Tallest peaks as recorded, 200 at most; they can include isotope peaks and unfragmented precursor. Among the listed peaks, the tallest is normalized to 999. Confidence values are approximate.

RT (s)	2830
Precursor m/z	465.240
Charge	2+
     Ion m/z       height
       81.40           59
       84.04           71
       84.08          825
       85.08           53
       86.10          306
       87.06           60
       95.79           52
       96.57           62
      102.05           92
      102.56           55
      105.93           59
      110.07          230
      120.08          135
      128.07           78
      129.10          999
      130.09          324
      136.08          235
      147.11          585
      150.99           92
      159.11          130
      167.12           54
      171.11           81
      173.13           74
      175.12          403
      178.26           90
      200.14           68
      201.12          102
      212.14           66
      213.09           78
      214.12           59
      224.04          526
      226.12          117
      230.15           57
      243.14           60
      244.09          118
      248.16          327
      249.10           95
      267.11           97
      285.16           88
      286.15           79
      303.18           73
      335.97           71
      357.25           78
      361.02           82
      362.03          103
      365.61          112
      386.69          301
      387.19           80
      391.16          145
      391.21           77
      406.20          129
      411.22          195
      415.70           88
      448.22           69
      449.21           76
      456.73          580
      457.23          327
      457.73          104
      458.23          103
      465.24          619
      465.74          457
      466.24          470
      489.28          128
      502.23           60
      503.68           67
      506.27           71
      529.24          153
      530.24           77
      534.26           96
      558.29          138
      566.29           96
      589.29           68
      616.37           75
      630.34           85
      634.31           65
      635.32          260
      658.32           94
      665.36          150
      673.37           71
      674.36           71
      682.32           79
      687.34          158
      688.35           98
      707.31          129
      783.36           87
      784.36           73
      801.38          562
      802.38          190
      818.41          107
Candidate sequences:
* KNEFYTK (0.99)
Calculated monoisotopic mass: 928.4654 Da | Share of listed intensity explained: 56% | Backbone bonds with an ion: 6 of 6 | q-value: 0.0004 | Precursor neutral mass: 928.465 Da | Order taken from the database: none
Peak annotations: y(1) (147.11), y(2) (248.16), y(3) (411.22), y(4) (558.29), y(5) (687.34), y(6) (801.38), b(5) (682.32), b(6) (783.36), y(1)-H2O (129.10), y(1)-NH3 (130.09), y(2)-H2O (230.15), b(2)-NH3 (226.12), b(4)-NH3 (502.23), p-NH3²⁺ (456.73), p²⁺ (465.24), int(NEF) (391.16), E-H2O immonium (84.04), K-NH3 immonium (84.08), N immonium (87.06), E immonium (102.05), F immonium (120.08), Y immonium (136.08), K-NH3 immonium M+1 (85.08), p-NH3²⁺ M+1 (457.23), p-NH3²⁺ M+2 (457.73), p-NH3²⁺ M+3 (458.23), p²⁺ M+1 (465.74), p²⁺ M+2 (466.24), b(6) M+1 (784.36), y(6) M+1 (802.38)

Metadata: Recorded for this sample: organism: Saccharomyces cerevisiae. Digested with trypsin. The experiment used HCD for fragmentation.